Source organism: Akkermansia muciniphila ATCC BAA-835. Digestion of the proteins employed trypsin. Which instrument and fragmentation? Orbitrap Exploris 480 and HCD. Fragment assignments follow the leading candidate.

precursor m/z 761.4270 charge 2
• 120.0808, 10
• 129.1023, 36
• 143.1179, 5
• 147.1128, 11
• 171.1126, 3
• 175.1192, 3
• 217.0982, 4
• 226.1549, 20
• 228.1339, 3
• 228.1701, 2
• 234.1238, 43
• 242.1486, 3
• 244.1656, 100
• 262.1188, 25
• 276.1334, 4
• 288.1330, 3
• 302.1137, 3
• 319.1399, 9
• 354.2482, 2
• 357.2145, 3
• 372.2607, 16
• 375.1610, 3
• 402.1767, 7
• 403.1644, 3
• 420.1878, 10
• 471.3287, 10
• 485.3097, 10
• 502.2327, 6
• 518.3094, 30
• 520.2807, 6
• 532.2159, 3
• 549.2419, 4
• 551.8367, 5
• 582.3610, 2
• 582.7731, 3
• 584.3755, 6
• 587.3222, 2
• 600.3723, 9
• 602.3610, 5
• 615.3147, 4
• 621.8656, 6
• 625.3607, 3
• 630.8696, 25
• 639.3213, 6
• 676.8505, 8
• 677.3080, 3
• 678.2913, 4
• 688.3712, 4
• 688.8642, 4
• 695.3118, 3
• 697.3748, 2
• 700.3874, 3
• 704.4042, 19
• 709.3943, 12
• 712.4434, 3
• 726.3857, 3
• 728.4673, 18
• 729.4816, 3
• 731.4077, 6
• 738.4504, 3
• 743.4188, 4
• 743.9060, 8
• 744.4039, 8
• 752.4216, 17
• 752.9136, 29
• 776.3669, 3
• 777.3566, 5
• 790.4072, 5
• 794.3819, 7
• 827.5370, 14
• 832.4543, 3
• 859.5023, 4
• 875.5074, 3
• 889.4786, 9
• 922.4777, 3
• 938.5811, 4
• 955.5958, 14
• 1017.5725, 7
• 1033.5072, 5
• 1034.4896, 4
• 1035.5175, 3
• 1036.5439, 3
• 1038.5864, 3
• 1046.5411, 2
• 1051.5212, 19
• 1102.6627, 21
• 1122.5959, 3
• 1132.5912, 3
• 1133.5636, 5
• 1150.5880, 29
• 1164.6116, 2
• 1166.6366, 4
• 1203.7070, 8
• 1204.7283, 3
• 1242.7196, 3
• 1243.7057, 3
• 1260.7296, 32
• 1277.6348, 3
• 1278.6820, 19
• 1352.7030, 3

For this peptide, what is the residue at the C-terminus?
Lysine (K)

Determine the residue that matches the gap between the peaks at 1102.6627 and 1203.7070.
Gap: 101.0443 | Match: threonine (T) | Residue mass: 101.0477

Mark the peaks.
147.1128 y1, 244.1656 y2, 372.2607 y3, 471.3287 y4, 600.3723 y5, 728.4673 y6, 827.5370 y7, 955.5958 y8, 1102.6627 y9, 551.8367 y9 2+, 1203.7070 y10, 602.3610 y10 2+, 1260.7296 y11, 630.8696 y11 2+, 704.4042 y12 2+, 262.1188 b2, 319.1399 b3, 420.1878 b4, 695.3118 b6, 794.3819 b7, 922.4777 b8, 1051.5212 b9, 1150.5880 b10, 1278.6820 b11, 688.3712 b12 2+, 129.1023 y1-H2O, 226.1549 y2-H2O, 354.2482 y3-H2O, 582.3610 y5-H2O, 1242.7196 y11-H2O, 1243.7057 y11-NH3, 621.8656 y11-H2O 2+, 302.1137 b3-NH3, 402.1767 b4-H2O, 403.1644 b4-NH3, 549.2419 b5-H2O, 677.3080 b6-H2O, 678.2913 b6-NH3, 776.3669 b7-H2O, 777.3566 b7-NH3, 1033.5072 b9-H2O, 1034.4896 b9-NH3, 1133.5636 b10-NH3, 234.1238 a2, 1122.5959 a10, 752.4216 p-H2O 2+, 752.9136 p-NH3 2+, 228.1339 int QV, 228.1701 int VK, 276.1334 int FQ, 357.2145 int VKE, 485.3097 int KEVK, 120.0808 immonium F

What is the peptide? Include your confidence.
NFGTFQVKEVKPK
Est. probability: 99%
Not ruled out: none

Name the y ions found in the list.
y1, y2, y3, y4, y5, y6, y7, y8, y9, y10, y11 and y12.

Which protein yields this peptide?
Histone family protein DNA-binding protein (Amuc_0281, B2UMR7), residues 50 to 62.